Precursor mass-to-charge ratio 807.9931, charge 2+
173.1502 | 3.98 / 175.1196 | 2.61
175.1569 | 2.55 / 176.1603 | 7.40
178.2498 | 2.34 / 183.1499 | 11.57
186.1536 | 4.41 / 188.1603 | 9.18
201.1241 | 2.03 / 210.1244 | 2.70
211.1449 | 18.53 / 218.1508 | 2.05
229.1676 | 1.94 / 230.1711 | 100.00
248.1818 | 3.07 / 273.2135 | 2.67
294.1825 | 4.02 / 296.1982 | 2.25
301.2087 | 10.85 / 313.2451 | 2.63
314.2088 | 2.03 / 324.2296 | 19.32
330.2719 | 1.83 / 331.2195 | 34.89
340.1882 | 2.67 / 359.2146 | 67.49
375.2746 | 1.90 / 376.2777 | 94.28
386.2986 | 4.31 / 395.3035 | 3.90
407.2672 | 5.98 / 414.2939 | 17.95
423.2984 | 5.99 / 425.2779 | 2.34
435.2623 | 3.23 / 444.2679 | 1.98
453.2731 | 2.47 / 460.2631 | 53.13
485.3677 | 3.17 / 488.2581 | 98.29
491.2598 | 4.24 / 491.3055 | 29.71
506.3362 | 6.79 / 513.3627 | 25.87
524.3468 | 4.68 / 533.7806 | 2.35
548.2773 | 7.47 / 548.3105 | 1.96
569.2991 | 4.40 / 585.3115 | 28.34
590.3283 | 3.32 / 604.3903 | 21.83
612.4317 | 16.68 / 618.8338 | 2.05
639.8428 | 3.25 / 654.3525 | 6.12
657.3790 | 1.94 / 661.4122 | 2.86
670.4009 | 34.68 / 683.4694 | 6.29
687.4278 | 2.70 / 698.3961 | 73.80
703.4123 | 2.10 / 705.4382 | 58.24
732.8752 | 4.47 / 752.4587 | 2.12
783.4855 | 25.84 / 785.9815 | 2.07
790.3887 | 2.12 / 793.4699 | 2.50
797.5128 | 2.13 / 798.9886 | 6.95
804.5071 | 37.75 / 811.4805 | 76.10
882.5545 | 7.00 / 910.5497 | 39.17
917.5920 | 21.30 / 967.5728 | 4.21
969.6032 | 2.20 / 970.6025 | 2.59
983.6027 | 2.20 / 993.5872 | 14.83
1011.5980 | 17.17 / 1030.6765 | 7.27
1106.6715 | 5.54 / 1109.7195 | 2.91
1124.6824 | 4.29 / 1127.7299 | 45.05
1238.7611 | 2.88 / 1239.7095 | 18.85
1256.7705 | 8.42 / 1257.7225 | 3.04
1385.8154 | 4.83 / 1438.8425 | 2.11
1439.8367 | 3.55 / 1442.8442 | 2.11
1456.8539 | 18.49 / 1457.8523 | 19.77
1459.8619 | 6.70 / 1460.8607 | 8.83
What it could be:
  [TMT6plex]-EEPLLVTIDK[TMT6plex] [firm, 99%]
Modified residues: a TMT 6/10/11-plex tag on the N-terminus and a TMT 6/10/11-plex tag on K10
Calculated mass: 1613.9646 Da
Intensity explained: 79%
Bond coverage: 9 of 9
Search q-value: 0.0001
Source protein: ATP-dependent Clp protease ATP-binding subunit ClpX (clpX, B8FVI0)
Neutral mass: 1613.972 Da
Residues the ladder does not order: none
Ions assigned: internal-PL-CO 183.1499; internal-VT 201.1241; internal-PL 211.1449; intact tag 230.1711; internal-LVT-H2O 296.1982; internal-LVT 314.2088; internal-PLL 324.2296; a1+ 331.2195; internal-EPL 340.1882; b1+ 359.2146; y1+ 376.2777; internal-PLLV 423.2984; internal-EPLL 453.2731; a2+ 460.2631; b2+ 488.2581; y2+ 491.3055; internal-PLLVT 524.3468; b3+ 585.3115; y3+ 604.3903; a4+ 670.4009; y4-H2O+ 687.4278; b4+ 698.3961; y4+ 705.4382; a5+ 783.4855; b5-H2O+ 793.4699; precursor-H2O++ 798.9886; y5+ 804.5071; b5+ 811.4805; a6+ 882.5545; b6+ 910.5497; y6+ 917.5920; a7+ 983.6027; b7-H2O+ 993.5872; b7+ 1011.5980; y7+ 1030.6765; b8-H2O+ 1106.6715; y8-H2O+ 1109.7195; b8+ 1124.6824; y8+ 1127.7299; y9-H2O+ 1238.7611; b9+ 1239.7095; y9+ 1256.7705

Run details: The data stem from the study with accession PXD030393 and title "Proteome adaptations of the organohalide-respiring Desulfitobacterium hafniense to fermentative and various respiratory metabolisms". The sample is from Desulfitobacterium hafniense DCB-2. Recorded for this sample: strain: DCB-2; material: cells; extract: OFF-Gel peptide fraction; fraction: 01. The proteins were cleaved with trypsin. Spectra were recorded on Orbitrap Fusion Lumos using HCD fragmentation.